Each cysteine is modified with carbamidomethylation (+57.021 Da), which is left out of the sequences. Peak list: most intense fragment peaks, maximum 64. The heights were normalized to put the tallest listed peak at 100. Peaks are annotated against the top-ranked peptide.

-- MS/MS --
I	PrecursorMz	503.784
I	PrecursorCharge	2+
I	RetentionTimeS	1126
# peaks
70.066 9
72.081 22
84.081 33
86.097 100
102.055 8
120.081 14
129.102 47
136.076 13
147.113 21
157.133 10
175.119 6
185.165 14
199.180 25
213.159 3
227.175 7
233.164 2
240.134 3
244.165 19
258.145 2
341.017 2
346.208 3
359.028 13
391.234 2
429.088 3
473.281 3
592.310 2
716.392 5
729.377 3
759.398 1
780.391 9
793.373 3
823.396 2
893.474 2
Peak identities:
147.113 y1 +K
346.208 y3 +AQ
592.310 y5 +M[Oxidation]V
780.391 y7 +ST
893.474 y8 +L
227.175 b2 +LL
129.102 y1-H2O
258.145 y2-NH3
716.392 y7-CH4SO
199.180 a2
72.081 Imm-V
84.081 Imm-K-NH3
86.097 Imm-L/I
Match: LLSTM[Oxidation]VAQK
Assignment confidence: 0.99
Formula: C43H79N11O14S
Theoretical neutral mass: 1005.5529 Da
Residues whose order the peaks leave open: S3-T4, M5-V6, A7-Q8

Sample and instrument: Proteins were proteolysed with trypsin. Tandem mass spectra were obtained on Q Exactive HF.